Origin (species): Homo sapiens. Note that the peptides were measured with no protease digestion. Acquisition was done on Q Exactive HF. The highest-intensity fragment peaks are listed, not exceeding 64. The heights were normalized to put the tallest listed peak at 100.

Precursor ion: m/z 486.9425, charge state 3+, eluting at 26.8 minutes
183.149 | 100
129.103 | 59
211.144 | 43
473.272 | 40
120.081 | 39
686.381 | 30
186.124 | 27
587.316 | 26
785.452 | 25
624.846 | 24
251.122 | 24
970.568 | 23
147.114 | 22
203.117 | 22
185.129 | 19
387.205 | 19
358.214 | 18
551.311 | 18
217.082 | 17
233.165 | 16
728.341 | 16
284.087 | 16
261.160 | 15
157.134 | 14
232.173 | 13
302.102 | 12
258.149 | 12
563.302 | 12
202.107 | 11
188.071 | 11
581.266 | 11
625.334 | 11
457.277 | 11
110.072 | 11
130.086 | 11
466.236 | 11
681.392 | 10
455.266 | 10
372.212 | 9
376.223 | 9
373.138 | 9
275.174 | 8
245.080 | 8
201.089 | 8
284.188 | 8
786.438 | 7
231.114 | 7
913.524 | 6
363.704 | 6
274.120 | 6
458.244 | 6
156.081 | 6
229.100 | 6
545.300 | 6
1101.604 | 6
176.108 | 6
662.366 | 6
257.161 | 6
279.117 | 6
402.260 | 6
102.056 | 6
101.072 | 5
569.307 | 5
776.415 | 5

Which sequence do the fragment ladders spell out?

The precursor's neutral mass is 1457.806 Da, given m/z 486.9425 and charge 3+.

The y series goes from the C-terminus, and its starting value is water plus a proton (19.018):
y1 147.114: +128.096 = K
y2 275.174: +128.060 = Q
y3 376.223: +101.049 = T
y4 473.272: +97.049 = P
y5 587.316: +114.044 = N
y6 686.381: +99.065 = V
y7 785.452: +99.071 = V
y9 970.568: +185.116 = a gap (could be G + K, in either order)
y10 1101.604: +131.036 = M
Last y ion to MH+: 357.21 = a stretch of undetermined residues

b ladder as read from the N-terminus, with a proton (1.007) as the base:
b2 211.144: +210.137 = a gap (could be L/I + P, in either order)
b3 358.214: +147.070 = F

From these steps alone: [210.137 Da]FM[185.116 Da]VVNPTQK.

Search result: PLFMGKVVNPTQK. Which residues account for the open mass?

PL weighs 210.137, for the gap of 210.137.
GK weighs 185.116, for the gap of 185.116.
Whole peptide: calculated 1457.806 Da, measured 1457.806.

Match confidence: high, 99%
Fragment assignments: immonium Q at 101.072 | immonium F at 120.081 | y1-H2O at 129.103 | y1-NH3 at 130.086 | y1 at 147.114 | a2 at 183.149 | int(GK) at 186.124 | b2 at 211.144 | int(LF-CO) at 233.165 | int(FM-CO) at 251.122 | y2-H2O at 257.161 | y2-NH3 at 258.149 | int(LF) at 261.160 | y2 at 275.174 | int(FM) at 279.117 | b3 at 358.214 | y3 at 376.223 | y4-H2O at 455.266 | y8++ at 457.277 | y4 at 473.272 | y10++ at 551.311 | y5-H2O at 569.307 | y5 at 587.316 | y11++ at 624.846 | y12++ at 681.392 | y6 at 686.381 | y7 at 785.452 | y9 at 970.568 | y10 at 1101.604